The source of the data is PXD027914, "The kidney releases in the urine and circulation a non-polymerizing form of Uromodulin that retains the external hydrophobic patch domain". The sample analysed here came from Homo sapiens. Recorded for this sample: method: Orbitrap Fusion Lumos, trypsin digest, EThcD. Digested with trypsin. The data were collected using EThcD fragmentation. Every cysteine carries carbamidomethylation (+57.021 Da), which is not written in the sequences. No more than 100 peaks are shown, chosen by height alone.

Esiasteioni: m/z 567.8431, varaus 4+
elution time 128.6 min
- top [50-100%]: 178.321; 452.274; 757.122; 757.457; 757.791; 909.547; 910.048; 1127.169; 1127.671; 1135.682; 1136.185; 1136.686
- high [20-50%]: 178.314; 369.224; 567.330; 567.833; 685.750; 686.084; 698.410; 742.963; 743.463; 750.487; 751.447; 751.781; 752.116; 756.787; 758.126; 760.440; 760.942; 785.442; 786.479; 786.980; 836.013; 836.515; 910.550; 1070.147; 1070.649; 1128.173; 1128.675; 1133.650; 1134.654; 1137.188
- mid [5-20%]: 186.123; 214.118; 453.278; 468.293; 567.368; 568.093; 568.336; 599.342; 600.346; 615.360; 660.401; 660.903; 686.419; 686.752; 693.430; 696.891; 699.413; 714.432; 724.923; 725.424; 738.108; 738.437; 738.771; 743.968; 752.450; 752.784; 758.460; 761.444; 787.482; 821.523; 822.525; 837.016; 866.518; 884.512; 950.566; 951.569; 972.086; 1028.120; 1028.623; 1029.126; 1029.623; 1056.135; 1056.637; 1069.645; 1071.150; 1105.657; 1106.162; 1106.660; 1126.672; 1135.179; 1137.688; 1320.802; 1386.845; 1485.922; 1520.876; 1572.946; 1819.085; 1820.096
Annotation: 369.224 (y3 +PPR); 468.293 (y4 +V); 615.360 (y5 +F); 714.432 (y6 +V); 1028.623 (y9 +KVS); 1028.120 (y19++); 685.750 (y19+++); 452.274 (z4); 599.342 (z5 +F); 698.410 (z6 +V); 785.442 (z7 +S); 884.512 (z8 +V); 660.401 (z12++); 724.923 (z13++ +E); 760.440 (z14++ +A); 866.518 (z16++ +VI); 1069.645 (z20++); 214.118 (b2 +NV); 821.523 (c8); 950.566 (c9 +E); 693.430 (c13++); 786.479 (c15++ +VS); 836.013 (c16++ +V); 909.547 (c17++ +F); 1056.135 (c20++ +VPP); 453.278 (z4+H); 600.346 (z5+H); 1320.802 (z12+H); 1520.876 (z14+H); 186.123 (a2); 756.787 (parent+++); 660.903 (z12++ iso1); 686.084 (y19+++ iso1); 686.419 (y19+++ iso2); 686.752 (y19+++ iso3); 699.413 (z6 iso1); 725.424 (z13++ iso1); 760.942 (z14++ iso1); 761.444 (z14++ iso2); 786.980 (c15++ iso1); 787.482 (c15++ iso2); 822.525 (c8 iso1); 836.515 (c16++ iso1); 837.016 (c16++ iso2); 910.048 (c17++ iso1); 910.550 (c17++ iso2); 951.569 (c9 iso1); 1029.623 (y9 iso1); 1056.637 (c20++ iso1); 1070.147 (z20++ iso1); 1070.649 (z20++ iso2); 1071.150 (z20++ iso3)
First choice: NVPLPVIAELPPKVSVFVPPR
Certainty: 0.99
PTMs: none
Elemental formula: C109H178N26O26
Monoisotopic mass: 2267.3406 Da
Precursor mass error: +1.2 ppm
Intensity explained: 40%
Neutral mass: 2267.343 Da
Residues the ladder does not order: P3-P5, V6-I7, L10-P12